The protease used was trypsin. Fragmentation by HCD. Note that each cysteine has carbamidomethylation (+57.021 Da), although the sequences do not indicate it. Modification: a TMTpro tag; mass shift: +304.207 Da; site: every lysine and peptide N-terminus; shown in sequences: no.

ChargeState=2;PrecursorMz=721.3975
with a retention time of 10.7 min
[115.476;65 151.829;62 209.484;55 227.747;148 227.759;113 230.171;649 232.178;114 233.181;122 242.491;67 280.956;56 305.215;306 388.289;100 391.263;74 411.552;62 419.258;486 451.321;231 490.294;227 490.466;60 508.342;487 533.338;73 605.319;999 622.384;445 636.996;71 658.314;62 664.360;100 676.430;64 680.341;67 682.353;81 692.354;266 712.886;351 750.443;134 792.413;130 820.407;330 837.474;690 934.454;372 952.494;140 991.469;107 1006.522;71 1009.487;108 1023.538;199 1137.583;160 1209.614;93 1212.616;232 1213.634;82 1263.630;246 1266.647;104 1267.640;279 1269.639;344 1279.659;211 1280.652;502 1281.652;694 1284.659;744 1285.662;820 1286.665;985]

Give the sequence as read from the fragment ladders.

Since the precursor at m/z 721.3975 has charge 2+, its neutral mass is 1440.780 Da.

The y series is read from the C-terminus and starts from water plus a proton (19.018):
y1 451.321: +432.303 = K(+304.21)
y2 508.342: +57.021 = G
y3 622.384: +114.042 = N
y4 750.443: +128.059 = Q
y5 837.474: +87.031 = S
y6 952.494: +115.020 = D
y7 1023.538: +71.044 = A
MH+ minus the last y ion: 418.25 = N with the terminal +304.21

b fragments, read from the N-terminus, starting with one proton (1.007):
b1 419.258: +418.251 = N with the terminal +304.21
b2 490.294: +71.036 = A
b3 605.319: +115.025 = D
b4 692.354: +87.035 = S
b5 820.407: +128.053 = Q
b6 934.454: +114.047 = N
b7 991.469: +57.015 = G
Beyond the last b ion, up to the whole peptide (MH+, less water): 432.31 = K(+304.21)

The peptide in the match is NADSQNGK, at 1440.782 Da by calculation.

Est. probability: 99%
Interpreted peaks:
whole tag 305.215
a1 391.263
b1 419.258
y1 451.321
b2 490.294
y2 508.342
b3 605.319
y3 622.384
a4 664.360
b4 692.354
precursor-17^2+ 712.886
y4 750.443
a5 792.413
b5 820.407
y5 837.474
b6 934.454
y6 952.494
b7 991.469
y7 1023.538